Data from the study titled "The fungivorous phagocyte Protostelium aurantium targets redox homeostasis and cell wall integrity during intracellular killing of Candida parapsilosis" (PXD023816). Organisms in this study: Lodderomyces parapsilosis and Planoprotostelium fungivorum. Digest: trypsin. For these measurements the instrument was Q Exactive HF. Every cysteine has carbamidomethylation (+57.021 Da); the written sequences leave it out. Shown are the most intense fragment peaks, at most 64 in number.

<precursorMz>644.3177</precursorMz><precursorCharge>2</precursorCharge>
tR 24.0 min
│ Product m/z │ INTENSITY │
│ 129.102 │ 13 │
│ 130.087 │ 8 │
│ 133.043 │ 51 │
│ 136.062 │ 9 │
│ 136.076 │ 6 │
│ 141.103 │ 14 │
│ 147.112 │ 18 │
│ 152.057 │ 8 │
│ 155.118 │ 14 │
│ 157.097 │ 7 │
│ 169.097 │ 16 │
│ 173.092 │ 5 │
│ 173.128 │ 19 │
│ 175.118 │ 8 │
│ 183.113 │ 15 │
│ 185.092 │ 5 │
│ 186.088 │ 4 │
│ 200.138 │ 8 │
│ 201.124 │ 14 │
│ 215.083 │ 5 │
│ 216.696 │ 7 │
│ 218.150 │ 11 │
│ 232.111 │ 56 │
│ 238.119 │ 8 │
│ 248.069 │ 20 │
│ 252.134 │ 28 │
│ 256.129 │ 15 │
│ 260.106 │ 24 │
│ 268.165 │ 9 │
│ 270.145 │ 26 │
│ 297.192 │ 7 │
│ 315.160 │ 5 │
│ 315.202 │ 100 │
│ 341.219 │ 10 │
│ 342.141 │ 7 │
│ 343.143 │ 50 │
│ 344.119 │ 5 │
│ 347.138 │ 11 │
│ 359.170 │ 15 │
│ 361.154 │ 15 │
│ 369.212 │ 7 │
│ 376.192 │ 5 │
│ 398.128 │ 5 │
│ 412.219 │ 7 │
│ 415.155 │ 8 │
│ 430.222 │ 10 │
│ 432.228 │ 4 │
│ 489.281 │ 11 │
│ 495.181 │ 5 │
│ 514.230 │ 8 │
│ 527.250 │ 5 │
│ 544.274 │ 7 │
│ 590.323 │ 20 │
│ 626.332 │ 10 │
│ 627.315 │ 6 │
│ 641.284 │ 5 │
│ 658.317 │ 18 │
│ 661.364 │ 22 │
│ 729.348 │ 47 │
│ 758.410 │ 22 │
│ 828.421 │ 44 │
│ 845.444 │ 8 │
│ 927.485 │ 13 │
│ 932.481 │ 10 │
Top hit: LSCVVANNDPAK (prob. 90%)
Formula: C53H90N16O19S
Precursor mass error: -6.2 ppm
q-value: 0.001
Order not shown by the fragments: L1-S2
Peak labels: y1-18 (129.102); y1-17 (130.087); imm C(cam) (133.043); internal PA-28 (141.103); y1 (147.112); internal PA (169.097); a2 (173.128); b2-18 (183.113); internal AN (186.088); y2-18 (200.138); b2 (201.124); y2 (218.150); internal CV-28 (232.111); internal SC (248.069); internal CV (260.106); y3-18 (297.192); y3 (315.202); b3-18 (343.143); internal NND (344.119); internal SCV (347.138); b3 (361.154); y4-18 (412.219); internal ANND (415.155); y4 (430.222); y5-17 (527.250); y5 (544.274); y6-17 (641.284); y6 (658.317); y7 (729.348); y8 (828.421); y9 (927.485)